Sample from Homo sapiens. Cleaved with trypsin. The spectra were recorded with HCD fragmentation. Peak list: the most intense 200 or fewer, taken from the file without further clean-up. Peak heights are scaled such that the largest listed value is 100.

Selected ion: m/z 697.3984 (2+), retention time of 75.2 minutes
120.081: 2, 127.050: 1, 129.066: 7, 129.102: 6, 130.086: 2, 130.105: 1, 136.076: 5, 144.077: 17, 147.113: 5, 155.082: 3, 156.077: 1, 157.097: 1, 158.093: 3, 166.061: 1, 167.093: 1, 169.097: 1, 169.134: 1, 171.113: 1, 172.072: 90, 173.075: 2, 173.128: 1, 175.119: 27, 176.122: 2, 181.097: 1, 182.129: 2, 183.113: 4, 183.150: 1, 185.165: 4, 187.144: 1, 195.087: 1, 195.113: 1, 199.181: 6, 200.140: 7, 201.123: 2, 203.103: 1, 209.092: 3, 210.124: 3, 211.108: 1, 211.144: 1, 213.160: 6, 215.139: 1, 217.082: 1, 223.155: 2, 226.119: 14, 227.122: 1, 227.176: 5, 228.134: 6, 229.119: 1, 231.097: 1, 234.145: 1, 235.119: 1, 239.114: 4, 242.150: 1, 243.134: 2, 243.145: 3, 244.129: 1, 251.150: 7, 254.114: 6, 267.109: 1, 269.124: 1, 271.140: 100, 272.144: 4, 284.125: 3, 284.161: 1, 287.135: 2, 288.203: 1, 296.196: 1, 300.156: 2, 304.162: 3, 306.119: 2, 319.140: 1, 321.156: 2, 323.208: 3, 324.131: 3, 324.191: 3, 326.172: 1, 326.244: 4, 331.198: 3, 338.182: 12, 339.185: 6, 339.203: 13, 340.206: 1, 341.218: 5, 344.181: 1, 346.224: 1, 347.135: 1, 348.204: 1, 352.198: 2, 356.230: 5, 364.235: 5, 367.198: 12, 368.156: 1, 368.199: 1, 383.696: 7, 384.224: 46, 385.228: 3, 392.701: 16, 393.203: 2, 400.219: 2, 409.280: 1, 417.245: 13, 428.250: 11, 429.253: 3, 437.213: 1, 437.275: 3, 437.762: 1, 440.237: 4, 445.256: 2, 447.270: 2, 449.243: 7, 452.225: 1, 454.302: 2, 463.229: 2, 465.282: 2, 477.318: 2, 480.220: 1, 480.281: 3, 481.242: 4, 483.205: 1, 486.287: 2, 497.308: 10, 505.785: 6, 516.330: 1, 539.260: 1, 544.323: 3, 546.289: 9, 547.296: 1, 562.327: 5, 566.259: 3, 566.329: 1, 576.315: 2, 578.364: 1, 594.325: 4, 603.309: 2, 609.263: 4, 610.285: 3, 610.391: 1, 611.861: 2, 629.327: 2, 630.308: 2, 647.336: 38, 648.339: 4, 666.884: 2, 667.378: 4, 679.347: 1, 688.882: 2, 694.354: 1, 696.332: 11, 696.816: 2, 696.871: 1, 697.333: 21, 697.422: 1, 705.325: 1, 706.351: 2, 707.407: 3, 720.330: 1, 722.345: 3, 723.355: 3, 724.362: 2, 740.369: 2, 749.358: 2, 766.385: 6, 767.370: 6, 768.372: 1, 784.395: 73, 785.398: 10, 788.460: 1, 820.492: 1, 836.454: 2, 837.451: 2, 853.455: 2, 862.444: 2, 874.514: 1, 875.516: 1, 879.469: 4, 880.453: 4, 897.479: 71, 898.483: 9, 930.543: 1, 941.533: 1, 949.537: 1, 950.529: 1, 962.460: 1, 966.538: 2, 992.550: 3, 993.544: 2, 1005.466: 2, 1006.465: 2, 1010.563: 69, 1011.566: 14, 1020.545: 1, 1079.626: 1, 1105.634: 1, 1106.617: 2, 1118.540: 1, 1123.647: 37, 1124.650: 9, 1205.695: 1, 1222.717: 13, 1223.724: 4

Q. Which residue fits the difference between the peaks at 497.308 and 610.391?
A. The observed gap, 113.083, agrees with the residue mass of leucine or isoleucine (L/I), 113.084.

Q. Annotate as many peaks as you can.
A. 175.119: y1+ +R, 304.162: y2+ +E, 417.245: y3+ +L, 546.289: y4+ +E, 647.336: y5+ +T, 784.395: y6+ +H, 392.701: y6++, 897.479: y7+ +L, 449.243: y7++, 1010.563: y8+ +L, 505.785: y8++, 1123.647: y9+ +I, 562.327: y9++, 1222.717: y10+ +V, 611.861: y10++, 172.072: b1+ +[Carbamyl]-Q, 271.140: b2+ +V, 384.224: b3+ +I, 497.308: b4+ +L, 610.391: b5+ +L, 158.093: y1-NH3+, 287.135: y2-NH3+, 400.219: y3-NH3+, 629.327: y5-H2O+, 630.308: y5-NH3+, 766.385: y6-H2O+, 767.370: y6-NH3+, 383.696: y6-H2O++, 879.469: y7-H2O+, 880.453: y7-NH3+, 440.237: y7-H2O++, 992.550: y8-H2O+, 1105.634: y9-H2O+, 1106.617: y9-NH3+, 1205.695: y10-NH3+, 254.114: b2-NH3+, 367.198: b3-NH3+, 480.281: b4-NH3+, 144.077: a1+, 243.145: a2+, 356.230: a3+, 688.882: parent-NH3++, 185.165: internal-VI-CO, 199.181: internal-IL-CO, 203.103: internal-TE-CO, 213.160: internal-VI, 215.139: internal-EL-CO, 223.155: internal-LH-CO, 227.176: internal-IL, 231.097: internal-TE, 239.114: internal-HT, 243.134: internal-EL, 251.150: internal-LH, 326.172: internal-TEL-H2O, 326.244: internal-VIL, 344.181: internal-TEL, 352.198: internal-LHT, 364.235: internal-LLH, 368.156: internal-HTE, 465.282: internal-LLHT, 477.318: internal-ILLH, 481.242: internal-LHTE, 173.075: b1+ M+1, 176.122: y1+ M+1, 272.144: b2+ M+1, 368.199: b3-NH3+ M+1, 385.228: b3+ M+1, 393.203: y6++ M+1, 547.296: y4+ M+1, 648.339: y5+ M+1, 768.372: y6-NH3+ M+1, 785.398: y6+ M+1, 898.483: y7+ M+1, 1011.566: y8+ M+1, 1124.650: y9+ M+1, 1223.724: y10+ M+1

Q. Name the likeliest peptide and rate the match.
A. {"[Carbamyl]-QVILLHTELER": "very strong"}

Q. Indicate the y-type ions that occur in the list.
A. y1, y2, y3, y4, y5, y6, y7, y8, y9 and y10.